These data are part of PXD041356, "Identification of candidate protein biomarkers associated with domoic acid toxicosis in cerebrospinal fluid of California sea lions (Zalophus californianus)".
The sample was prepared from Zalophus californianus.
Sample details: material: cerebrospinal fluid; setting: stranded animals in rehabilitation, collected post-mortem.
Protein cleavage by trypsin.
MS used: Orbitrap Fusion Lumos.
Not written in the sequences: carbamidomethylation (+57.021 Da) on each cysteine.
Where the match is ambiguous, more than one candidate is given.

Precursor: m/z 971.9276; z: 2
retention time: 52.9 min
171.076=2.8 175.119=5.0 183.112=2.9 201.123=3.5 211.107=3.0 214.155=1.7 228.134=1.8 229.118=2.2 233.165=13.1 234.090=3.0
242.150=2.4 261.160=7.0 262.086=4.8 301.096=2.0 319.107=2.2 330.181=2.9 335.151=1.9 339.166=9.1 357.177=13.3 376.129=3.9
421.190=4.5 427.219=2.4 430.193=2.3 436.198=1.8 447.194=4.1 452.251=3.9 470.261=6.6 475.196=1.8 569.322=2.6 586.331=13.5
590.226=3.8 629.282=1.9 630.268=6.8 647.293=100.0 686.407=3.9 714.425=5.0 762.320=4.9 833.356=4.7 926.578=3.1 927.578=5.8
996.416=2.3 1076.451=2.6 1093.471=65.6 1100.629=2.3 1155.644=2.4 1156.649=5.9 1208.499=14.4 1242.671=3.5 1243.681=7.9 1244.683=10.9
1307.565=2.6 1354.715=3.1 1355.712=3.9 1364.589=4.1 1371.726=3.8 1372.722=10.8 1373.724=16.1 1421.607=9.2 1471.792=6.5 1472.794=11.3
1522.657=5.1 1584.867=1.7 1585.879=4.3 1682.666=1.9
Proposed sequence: FLCTGGVDPYADPNTCR
Probability correct: 99%
Modified residues: only the fixed ones; Error: +2.9 ppm; Share of listed intensity explained: 58%; Cleavages seen: 14 of 16; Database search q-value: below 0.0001; Protein: Complement factor B (CFB, A0A6J2DV32); Position in protein: 684-700; Measured neutral mass: 1941.841 Da
Fragment ions:
175.119 y1
335.151 y2
436.198 y3
647.293 y5
762.320 y6
833.356 y7
996.416 y8
1093.471 y9
1208.499 y10
1307.565 y11
1364.589 y12
1421.607 y13
1522.657 y14
261.160 b2
421.190 b3
629.282 y5-H2O
630.268 y5-NH3
1076.451 y9-NH3
233.165 a2
234.090 int(CT-CO)
262.086 int(CT)
301.096 int(CTG-H2O)
319.107 int(CTG)
376.129 int(NTC)